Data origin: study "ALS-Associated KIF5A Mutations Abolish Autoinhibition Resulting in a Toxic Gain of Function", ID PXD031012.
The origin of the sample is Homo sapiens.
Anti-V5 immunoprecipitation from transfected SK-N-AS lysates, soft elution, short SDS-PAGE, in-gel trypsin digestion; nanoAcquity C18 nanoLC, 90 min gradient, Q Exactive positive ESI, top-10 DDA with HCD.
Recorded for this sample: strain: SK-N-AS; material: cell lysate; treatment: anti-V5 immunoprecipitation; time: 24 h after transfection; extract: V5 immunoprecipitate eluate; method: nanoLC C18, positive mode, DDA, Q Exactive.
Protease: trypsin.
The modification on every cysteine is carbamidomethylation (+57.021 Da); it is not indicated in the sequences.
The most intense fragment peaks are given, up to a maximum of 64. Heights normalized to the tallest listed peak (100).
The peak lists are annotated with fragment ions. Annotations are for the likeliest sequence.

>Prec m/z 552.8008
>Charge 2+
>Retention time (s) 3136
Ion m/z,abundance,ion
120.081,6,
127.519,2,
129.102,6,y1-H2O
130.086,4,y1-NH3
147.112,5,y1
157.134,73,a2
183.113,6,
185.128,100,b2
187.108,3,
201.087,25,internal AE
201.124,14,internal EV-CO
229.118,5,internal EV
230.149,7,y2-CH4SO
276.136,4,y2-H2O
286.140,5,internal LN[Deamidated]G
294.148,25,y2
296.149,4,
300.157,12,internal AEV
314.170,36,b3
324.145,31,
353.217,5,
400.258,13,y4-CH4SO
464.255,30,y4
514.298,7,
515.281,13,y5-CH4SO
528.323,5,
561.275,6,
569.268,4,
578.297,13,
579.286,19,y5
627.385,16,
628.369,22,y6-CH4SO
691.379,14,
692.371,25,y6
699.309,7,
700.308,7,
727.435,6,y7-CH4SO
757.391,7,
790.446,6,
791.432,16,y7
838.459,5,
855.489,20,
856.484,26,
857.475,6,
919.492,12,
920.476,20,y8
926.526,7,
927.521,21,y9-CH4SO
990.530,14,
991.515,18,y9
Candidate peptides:
  IAEVLN[Deamidated]GLM[Oxidation]K (0.75)
Measured neutral mass: 1103.587 Da